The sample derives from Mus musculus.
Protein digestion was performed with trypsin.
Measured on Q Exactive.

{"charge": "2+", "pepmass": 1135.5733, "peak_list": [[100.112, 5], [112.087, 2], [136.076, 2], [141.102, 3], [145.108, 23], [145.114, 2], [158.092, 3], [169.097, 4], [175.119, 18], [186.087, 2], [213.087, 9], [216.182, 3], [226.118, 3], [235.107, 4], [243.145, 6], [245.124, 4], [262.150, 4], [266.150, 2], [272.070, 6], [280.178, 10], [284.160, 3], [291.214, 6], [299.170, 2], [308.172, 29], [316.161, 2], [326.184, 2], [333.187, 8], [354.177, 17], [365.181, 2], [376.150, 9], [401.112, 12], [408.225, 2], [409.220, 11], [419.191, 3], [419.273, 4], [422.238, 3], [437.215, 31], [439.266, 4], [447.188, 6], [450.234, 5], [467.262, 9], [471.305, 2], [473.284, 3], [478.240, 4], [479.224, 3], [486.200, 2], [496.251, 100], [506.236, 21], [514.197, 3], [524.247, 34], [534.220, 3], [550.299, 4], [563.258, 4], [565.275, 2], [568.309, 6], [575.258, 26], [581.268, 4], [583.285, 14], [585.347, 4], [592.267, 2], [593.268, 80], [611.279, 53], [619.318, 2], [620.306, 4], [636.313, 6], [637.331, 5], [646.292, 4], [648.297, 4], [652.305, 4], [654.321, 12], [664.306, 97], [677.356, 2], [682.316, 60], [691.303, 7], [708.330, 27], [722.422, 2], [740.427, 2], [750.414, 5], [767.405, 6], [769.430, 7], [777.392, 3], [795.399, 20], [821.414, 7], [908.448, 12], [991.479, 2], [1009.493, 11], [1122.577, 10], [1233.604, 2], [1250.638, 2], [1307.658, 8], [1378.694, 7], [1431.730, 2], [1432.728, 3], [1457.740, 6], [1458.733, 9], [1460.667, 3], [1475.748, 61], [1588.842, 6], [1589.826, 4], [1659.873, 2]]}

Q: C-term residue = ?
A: Residue: arginine (R).

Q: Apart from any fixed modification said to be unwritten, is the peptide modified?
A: Yep: an iTRAQ 4-plex tag on the N-terminus.

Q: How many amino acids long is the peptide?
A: Length: 20 residues.

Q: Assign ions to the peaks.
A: y1 +R at 175.119, y2 +S at 262.150, y3 +A at 333.187, y4 +Y at 496.251, y6 +PD at 708.330, y7 +L at 821.414, y8 +S at 908.448, y9 +T at 1009.493, y10 +L at 1122.577, y11 +Q at 1250.638, y12 +G at 1307.658, y13 +A at 1378.694, y14 +P at 1475.748, y15 +L at 1588.842, b1 +[+144.1021]-Y at 308.172, b2 +E at 437.215, b3 +S at 524.247, b4 +S at 611.279, b5 +A at 682.316, b6 +L at 795.399, b15 at 1659.873, y1-NH3 at 158.092, y2-NH3 at 245.124, y3-NH3 at 316.161, y4-H2O at 478.240, y4-NH3 at 479.224, y6-NH3 at 691.303, y9-H2O at 991.479, y11-NH3 at 1233.604, y14-H2O at 1457.740, y14-NH3 at 1458.733, b3-H2O at 506.236, b4-H2O at 593.268, b5-H2O at 664.306, b6-H2O at 777.392, b13-H2O at 1431.730, a1 at 280.178, a2 at 409.220, a4 at 583.285, a5 at 654.321, a6 at 767.405, PA-CO internal at 141.102, PA internal at 169.097, GQ internal at 186.087, PD internal at 213.087, PAG internal at 226.118, YA internal at 235.107, GQL internal at 299.170, PAGQ internal at 354.177, PDY internal at 376.150, PDYA internal at 447.188, PAGQL internal at 467.262, PDYAS internal at 534.220, PAGQLT internal at 568.309, R-NH3 immonium at 112.087, Y immonium at 136.076, cleaved tag at 145.108, b13-H2O iso1 at 1432.728

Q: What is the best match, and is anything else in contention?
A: {"[+144.1021]-YESSALPAGQLTSLPDYASR": "99%"}